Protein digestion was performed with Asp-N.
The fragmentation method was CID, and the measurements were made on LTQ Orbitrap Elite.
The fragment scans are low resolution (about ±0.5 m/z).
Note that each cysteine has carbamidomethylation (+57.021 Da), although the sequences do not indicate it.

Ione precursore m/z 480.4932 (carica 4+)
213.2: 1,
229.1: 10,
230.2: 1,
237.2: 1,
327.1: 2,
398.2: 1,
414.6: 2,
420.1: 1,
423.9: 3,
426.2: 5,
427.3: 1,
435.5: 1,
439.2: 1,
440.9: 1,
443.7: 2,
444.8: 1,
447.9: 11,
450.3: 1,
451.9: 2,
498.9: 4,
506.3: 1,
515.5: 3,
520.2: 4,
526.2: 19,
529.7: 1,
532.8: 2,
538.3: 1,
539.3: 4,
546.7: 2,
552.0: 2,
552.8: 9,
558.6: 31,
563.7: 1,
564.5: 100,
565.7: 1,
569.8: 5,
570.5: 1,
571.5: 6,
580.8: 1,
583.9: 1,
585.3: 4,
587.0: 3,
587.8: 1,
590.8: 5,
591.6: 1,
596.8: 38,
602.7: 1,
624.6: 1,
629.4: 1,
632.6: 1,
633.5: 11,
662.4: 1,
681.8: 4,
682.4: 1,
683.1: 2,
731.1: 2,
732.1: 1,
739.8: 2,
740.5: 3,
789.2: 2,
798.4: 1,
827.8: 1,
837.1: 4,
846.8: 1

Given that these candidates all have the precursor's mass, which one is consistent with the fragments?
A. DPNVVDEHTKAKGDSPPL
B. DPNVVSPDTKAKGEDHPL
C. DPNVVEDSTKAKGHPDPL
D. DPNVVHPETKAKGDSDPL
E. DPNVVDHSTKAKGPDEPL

Choice D (DPNVVHPETKAKGDSDPL). Ion matches (b and y): 10 for A, 9 for B, 13 for C, 17 for D and 12 for E.

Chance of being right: 99%
Labelled peaks: y2 = 229.1 | y16+++ = 569.8 | b4 = 426.2 | b16+++ = 564.5 | b17+++ = 596.8 | y6-H2O = 585.3 | b15+++ or y15-NH3+++ = 526.2 | b4 13C = 427.3